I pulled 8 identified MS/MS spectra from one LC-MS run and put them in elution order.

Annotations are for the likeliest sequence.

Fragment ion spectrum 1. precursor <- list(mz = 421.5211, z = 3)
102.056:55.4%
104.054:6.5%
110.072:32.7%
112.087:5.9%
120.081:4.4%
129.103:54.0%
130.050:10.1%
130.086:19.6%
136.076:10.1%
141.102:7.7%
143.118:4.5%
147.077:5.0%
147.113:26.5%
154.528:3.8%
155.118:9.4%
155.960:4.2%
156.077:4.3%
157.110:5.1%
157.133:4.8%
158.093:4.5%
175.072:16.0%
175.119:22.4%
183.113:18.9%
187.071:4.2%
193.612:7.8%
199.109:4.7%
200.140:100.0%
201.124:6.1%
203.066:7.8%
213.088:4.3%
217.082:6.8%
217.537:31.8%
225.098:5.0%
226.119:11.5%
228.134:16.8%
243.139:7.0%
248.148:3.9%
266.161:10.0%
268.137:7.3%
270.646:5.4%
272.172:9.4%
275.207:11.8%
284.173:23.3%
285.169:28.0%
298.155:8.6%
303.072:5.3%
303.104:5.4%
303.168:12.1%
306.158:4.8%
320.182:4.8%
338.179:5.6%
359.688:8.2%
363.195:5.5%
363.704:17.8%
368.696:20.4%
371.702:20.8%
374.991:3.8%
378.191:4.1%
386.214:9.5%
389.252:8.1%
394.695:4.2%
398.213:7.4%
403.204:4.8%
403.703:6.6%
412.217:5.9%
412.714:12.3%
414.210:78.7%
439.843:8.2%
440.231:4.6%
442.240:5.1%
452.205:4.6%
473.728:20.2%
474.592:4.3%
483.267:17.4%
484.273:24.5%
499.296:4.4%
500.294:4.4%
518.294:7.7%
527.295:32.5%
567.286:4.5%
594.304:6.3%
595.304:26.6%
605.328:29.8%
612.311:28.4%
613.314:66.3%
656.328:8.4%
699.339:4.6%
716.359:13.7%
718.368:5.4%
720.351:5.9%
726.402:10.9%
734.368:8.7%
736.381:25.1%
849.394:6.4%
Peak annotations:
ion	m/z
imm. E	102.056
y1-H2O	129.103
y1-NH3	130.086
y1	147.113
a2	175.072
b2	203.066
y2	275.207
y6^2	303.168
y9^2	473.728
y5	518.294
y6	605.328
y7	720.351
y8	849.394
Putative IDs:
1) DSNPEDSGEGKK [90%]

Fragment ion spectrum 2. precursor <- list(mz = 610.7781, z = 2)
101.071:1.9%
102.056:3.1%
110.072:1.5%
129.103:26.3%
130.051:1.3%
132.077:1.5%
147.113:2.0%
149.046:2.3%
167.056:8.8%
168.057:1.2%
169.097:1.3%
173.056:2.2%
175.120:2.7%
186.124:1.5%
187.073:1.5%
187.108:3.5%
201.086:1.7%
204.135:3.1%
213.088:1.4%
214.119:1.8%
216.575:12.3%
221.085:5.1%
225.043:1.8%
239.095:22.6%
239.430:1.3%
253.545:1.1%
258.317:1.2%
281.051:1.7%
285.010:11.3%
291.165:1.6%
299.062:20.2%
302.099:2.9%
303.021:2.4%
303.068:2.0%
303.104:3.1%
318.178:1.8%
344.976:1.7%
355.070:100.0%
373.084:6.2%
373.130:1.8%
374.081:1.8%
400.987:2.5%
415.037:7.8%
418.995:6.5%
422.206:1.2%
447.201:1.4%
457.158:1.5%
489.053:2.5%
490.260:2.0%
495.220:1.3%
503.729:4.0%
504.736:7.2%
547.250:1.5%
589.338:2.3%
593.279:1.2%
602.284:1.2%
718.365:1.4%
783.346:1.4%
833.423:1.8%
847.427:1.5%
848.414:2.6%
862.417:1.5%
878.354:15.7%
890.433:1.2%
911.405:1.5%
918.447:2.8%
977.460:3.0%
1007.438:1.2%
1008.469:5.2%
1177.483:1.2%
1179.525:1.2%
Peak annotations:
ion	m/z
imm. E	102.056
y1-H2O	129.103
y1	147.113
y2-H2O	186.124
a2	187.108
y2	204.135
y3	291.165
y4	422.206
y9-NH3^2	495.220
y9^2	503.729
y8	878.354
Putative IDs:
1) DVKPDEDMSGK [90%]
Likely also present: DGEAEEVATNGK (2+, m/z 610.28): b2 173.056, b3 302.099, y3 318.178, y5 490.260, y9 918.447

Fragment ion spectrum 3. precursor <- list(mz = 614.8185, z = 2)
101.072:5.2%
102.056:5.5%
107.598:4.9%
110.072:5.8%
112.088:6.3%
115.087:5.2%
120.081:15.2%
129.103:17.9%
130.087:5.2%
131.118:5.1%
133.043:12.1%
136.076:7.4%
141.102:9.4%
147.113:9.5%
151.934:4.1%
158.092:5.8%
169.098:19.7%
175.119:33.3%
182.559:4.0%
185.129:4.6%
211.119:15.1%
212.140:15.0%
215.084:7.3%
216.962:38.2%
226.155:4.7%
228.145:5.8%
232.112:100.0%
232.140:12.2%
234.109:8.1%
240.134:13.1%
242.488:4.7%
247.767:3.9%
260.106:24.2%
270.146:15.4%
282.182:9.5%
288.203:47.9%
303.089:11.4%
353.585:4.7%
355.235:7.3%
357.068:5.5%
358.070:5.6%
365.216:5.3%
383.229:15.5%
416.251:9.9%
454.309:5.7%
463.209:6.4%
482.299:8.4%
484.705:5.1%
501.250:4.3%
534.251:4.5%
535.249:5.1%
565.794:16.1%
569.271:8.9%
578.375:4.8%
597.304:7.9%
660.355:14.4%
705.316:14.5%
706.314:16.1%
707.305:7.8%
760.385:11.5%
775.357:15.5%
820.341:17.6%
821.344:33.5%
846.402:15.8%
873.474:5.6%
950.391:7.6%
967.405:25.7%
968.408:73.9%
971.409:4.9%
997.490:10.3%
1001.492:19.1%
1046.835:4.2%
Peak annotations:
ion	m/z
imm. E	102.056
imm. R-NH3	112.088
y1-NH3	158.092
y1	175.119
b2-NH3	211.119
b2	228.145
y2	232.140
y9^2	501.250
b5	569.271
b9	997.490
y9	1001.492
Putative IDs:
1) ARPEDVISEGR [90%]

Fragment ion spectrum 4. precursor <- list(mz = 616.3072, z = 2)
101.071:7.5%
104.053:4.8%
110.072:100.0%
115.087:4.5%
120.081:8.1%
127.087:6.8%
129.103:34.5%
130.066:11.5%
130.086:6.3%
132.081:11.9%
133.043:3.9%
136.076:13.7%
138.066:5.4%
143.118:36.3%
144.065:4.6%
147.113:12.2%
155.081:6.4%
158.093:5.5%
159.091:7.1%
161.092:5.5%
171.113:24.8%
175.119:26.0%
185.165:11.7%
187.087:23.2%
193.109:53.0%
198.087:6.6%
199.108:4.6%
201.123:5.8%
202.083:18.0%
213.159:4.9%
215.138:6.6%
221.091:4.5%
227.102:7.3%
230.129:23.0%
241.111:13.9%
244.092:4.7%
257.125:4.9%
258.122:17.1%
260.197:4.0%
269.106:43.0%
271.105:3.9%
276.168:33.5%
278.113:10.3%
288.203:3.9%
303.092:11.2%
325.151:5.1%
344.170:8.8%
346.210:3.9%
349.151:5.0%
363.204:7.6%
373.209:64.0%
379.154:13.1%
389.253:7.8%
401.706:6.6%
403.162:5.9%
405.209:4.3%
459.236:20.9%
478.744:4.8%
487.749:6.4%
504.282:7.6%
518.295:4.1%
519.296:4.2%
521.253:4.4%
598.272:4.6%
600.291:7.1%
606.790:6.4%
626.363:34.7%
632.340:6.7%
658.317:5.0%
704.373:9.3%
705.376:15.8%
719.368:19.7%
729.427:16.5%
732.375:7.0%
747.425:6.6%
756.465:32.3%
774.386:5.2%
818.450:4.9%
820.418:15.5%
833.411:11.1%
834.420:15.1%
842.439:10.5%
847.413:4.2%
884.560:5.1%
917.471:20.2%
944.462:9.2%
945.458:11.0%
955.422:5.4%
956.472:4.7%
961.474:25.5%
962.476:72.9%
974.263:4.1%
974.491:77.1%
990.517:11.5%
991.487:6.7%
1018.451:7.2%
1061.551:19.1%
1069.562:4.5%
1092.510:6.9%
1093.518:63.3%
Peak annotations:
ion	m/z
imm. Q	101.071
y1-NH3	158.093
imm. W	159.091
y1	175.119
a2	230.129
b2	258.122
y2	288.203
y3	389.253
y7-H2O^2	401.706
y8^2	459.236
y9-H2O^2	478.744
y9^2	487.749
y4	504.282
y5	632.340
y6	719.368
y7	820.418
y8	917.471
y9-H2O	956.472
y9	974.491
Putative IDs:
1) AWGPTSQDTIR [99%]
Likely also present: HMQEWLETR (2+, m/z 615.29): b2 269.106, y2 276.168, y3 405.209, y4 518.295, y5 704.373, y6 833.411, y7 961.474, y8 1092.510

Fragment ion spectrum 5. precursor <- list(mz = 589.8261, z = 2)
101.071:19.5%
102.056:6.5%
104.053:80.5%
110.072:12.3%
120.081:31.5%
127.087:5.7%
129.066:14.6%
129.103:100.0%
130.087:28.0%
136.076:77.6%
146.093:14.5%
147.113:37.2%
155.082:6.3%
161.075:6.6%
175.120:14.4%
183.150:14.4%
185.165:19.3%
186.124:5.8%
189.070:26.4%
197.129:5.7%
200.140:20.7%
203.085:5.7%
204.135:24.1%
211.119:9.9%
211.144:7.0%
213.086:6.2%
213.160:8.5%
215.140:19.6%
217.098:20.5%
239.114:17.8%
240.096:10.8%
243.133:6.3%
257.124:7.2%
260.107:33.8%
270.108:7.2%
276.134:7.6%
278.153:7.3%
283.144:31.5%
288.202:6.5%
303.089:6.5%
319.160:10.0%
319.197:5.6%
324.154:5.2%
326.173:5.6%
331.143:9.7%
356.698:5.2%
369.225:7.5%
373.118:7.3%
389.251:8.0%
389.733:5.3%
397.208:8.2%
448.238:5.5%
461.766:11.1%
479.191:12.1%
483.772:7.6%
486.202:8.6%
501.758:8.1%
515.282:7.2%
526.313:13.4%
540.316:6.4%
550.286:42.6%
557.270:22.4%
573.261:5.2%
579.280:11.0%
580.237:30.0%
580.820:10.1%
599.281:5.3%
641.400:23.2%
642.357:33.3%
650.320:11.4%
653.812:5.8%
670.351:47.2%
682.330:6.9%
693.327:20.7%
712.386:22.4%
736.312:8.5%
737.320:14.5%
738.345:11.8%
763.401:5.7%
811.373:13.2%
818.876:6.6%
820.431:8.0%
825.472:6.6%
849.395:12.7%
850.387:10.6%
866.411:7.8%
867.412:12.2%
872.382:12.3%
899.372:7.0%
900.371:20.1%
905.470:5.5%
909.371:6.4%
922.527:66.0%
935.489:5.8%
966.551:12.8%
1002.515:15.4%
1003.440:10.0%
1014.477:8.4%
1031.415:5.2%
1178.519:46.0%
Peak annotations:
ion	m/z
a1	101.071
imm. H	110.072
y1	175.120
b2-H2O	239.114
b2-NH3	240.096
b2	257.124
y2	288.202
y5^2	356.698
y3	389.251
y7^2	461.766
y4	526.313
p-H2O^2	580.820
y5	712.386
y6	825.472
y7	922.527
Putative IDs:
1) QQPIWHTLR [90%]
Likely also present: DREVGIPPEQSLETAK (3+, m/z 590.31): y1 147.113, y3 319.197, y4 448.238, b5 557.270, b6 670.351, y9 1002.515

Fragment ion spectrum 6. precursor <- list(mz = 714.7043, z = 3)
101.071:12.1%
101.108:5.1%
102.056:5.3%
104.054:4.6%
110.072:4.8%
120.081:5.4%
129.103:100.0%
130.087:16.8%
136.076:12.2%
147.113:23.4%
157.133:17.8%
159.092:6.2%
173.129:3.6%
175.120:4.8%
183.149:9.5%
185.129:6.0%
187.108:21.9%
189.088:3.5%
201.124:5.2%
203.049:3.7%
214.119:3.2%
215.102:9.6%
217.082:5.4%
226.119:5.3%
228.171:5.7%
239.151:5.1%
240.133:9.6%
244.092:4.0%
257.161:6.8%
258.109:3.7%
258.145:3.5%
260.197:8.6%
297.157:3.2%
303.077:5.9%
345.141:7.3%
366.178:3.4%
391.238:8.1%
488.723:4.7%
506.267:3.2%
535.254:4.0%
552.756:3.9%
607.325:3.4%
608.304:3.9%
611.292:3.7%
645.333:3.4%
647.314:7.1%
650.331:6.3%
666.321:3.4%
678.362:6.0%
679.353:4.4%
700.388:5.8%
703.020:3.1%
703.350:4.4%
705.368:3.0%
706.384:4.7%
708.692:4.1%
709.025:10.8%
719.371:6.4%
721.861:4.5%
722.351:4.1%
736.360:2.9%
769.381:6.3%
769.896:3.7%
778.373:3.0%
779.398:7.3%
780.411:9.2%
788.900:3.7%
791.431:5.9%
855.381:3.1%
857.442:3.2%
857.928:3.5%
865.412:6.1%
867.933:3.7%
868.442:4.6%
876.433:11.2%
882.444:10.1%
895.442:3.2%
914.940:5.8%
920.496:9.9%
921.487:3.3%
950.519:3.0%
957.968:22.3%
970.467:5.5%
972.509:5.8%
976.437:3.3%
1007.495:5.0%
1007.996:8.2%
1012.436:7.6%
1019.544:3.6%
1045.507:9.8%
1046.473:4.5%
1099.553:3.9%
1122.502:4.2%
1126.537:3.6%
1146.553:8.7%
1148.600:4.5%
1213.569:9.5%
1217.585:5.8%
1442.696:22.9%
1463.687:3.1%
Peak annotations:
ion	m/z
imm. Q	101.071
a1	101.108
imm. E	102.056
imm. M	104.054
y1-H2O	129.103
y1-NH3	130.087
imm. Y	136.076
y1	147.113
b2	228.171
y2	260.197
int. PQA	297.157
int. SEQ	345.141
y3	391.238
y4	506.267
b6	700.388
b12-H2O^2	703.350
p-H2O^3	708.692
p-NH3^3	709.025
y6	719.371
y12^2	721.861
b13^2	769.381
y7-NH3	865.412
b15-NH3^2	867.933
b15-NH3^2 iso1	868.442
b15^2	876.433
y7	882.444
y16^2	957.968
y17^2	1007.495
y17^2 iso1	1007.996
y8	1045.507
y9	1146.553
y10	1217.585
y12	1442.696
Putative IDs:
1) KVSEQKPQATYYNVDMLK [99%]

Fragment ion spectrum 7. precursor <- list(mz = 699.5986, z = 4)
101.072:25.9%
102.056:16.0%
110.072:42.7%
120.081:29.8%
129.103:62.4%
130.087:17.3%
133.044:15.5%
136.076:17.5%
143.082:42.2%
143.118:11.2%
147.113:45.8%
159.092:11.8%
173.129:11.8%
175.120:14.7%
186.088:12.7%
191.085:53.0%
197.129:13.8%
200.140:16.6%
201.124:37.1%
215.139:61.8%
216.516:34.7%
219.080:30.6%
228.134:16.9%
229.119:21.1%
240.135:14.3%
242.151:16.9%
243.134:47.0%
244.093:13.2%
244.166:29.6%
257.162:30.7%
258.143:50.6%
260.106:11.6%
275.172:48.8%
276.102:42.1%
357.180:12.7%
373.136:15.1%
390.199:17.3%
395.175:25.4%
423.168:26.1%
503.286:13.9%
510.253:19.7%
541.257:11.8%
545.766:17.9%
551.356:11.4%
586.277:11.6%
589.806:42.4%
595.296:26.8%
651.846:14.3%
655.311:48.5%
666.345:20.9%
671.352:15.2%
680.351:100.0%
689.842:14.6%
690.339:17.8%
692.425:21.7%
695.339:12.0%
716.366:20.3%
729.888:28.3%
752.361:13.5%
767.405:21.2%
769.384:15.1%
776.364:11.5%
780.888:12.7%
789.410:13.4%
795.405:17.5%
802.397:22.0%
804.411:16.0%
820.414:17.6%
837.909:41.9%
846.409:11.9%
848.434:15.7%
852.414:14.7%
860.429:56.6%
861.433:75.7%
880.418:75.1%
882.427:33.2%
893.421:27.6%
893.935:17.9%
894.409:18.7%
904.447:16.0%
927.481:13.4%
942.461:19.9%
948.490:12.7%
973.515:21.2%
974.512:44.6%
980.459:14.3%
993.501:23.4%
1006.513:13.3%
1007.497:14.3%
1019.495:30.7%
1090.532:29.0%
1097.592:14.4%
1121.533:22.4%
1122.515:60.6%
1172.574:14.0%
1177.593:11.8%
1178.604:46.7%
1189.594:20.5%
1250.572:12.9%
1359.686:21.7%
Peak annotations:
ion	m/z
imm. Q	101.072
imm. E	102.056
imm. H	110.072
imm. Y	136.076
y1	175.120
a2	201.124
b2	229.119
int. NEE	373.136
y9^2	510.253
y10^2	545.766
y11^2	595.296
y12^2	651.846
b6	695.339
y13^2	716.366
b7	752.361
y7	767.405
y14^2	780.888
y15^2	837.909
b8	880.418
y8	882.427
y16-NH3^2	893.421
b9	993.501
y9	1019.495
y10	1090.532
y11-NH3	1172.574
y11	1189.594
Putative IDs:
1) DLVHTEGQLQNEEIVAHDGSATYLR [99%]
Likely also present: SMGFIGHYLDQK (2+, m/z 698.34): y1 147.113, b2 219.080, y2 275.172, b3 276.102, y3 390.199, b4 423.168, y4 503.286, y5 666.345, y7 860.429, y8 973.515

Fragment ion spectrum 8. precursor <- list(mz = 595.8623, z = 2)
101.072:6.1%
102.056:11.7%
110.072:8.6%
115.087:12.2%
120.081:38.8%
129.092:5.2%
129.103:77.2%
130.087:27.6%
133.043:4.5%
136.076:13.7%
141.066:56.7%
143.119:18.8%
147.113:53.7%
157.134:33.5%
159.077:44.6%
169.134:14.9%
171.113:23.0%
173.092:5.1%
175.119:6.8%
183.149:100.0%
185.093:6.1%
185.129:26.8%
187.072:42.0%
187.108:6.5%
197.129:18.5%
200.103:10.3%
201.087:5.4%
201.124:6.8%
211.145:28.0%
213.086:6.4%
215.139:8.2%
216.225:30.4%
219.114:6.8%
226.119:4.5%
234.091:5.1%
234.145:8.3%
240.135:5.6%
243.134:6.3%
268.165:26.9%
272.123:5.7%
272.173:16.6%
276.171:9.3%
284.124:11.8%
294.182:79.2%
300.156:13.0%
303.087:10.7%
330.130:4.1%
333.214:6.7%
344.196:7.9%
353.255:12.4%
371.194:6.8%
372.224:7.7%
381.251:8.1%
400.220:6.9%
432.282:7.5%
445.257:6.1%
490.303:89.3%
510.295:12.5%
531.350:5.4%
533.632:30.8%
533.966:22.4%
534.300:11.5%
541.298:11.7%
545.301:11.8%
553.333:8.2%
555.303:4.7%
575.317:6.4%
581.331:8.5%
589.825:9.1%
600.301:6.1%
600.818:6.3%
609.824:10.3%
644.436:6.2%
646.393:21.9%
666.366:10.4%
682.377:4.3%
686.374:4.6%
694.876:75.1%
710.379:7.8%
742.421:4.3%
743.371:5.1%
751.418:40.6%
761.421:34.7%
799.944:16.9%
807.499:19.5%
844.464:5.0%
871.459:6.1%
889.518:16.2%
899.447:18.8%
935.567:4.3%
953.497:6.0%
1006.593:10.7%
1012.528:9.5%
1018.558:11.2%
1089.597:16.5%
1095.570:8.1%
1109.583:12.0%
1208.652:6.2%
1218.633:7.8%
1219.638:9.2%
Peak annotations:
ion	m/z
imm. Q	101.072
y1-H2O	129.103
y1-NH3	130.087
imm. Y	136.076
y1	147.113
a2	157.134
b2	185.129
y2	234.145
y3	333.214
y4	432.282
y5	531.350
y6	644.436
b7-NH3	742.421
y7	807.499
y9	1006.593
Putative IDs:
1) ALAQYLVVVSK [90%]
Likely also present: ADPLGLEAEKDGVPVFK (3+, m/z 595.65): b2 187.072, b3 284.124, y2 294.182, y4 490.303, y6 646.393, y7 761.421, y8 889.518, y9 1018.558, y10 1089.597, y11 1218.633

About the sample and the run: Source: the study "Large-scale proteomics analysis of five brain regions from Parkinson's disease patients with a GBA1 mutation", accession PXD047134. Derived from Homo sapiens. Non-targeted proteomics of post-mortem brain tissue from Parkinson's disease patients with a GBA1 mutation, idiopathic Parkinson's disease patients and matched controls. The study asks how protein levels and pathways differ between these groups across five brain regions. Proteins were digested with trypsin. Instrument used: Q Exactive HF. Fragmentation used: HCD.